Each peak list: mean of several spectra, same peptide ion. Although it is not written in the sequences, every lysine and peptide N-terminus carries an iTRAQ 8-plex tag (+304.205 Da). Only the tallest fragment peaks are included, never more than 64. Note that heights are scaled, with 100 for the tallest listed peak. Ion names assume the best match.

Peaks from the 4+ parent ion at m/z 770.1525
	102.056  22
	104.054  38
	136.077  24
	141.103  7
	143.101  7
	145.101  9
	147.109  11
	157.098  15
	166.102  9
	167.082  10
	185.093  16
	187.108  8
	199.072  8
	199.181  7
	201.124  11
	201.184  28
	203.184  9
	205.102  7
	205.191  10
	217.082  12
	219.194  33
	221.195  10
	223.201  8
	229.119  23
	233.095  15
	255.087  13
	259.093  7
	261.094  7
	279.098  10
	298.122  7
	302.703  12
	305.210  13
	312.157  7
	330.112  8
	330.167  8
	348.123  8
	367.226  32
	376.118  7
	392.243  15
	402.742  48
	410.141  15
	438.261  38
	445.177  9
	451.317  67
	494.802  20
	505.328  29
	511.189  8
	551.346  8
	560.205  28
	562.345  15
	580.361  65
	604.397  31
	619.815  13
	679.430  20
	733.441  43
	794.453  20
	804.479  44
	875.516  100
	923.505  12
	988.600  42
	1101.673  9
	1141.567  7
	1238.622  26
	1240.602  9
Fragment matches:
y1	451.317
y2	580.361
y3	679.430
y4	794.453
y5	923.505
y7	1141.567
y8	1238.622
y8^2	619.815
b1	392.243
b2	505.328
b3	604.397
b4	733.441
b5	804.479
b6	875.516
b7	988.600
b8	1101.673
y2-H2O	562.345
internal PS-CO	157.098
internal PS-H2O	167.082
internal PS	185.093
internal DT-H2O	199.072
internal VE-CO	201.124
internal TM-CO	205.102
internal DT	217.082
internal VE	229.119
internal TM	233.095
internal ME	261.094
internal YD	279.098
internal LDT-H2O	312.157
internal DTM-H2O	330.112
internal LDT	330.167
internal DTM	348.123
internal MED	376.118
internal MYD	410.141
internal PSME	445.177
internal DTMY	511.189
internal PSMED	560.205
immonium E	102.056
immonium M	104.054
immonium Y	136.077
tag ion	305.210
Assignment: SIVEAALLDTMYDLPSMEDVEK (confidence 0.99)
Molecular formula: C121[13C]14H221N29[15N]2O45S2
Theoretical neutral mass: 3076.5810 Da
From protein: ATP-dependent Clp protease ATP-binding subunit ClpX (clpX, P0A6H1)
Protein's organism: Escherichia coli
Order not shown by the fragments: D9-L14, S16-M17

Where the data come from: Sample origin: Escherichia coli. Spectra were acquired by HCD fragmentation.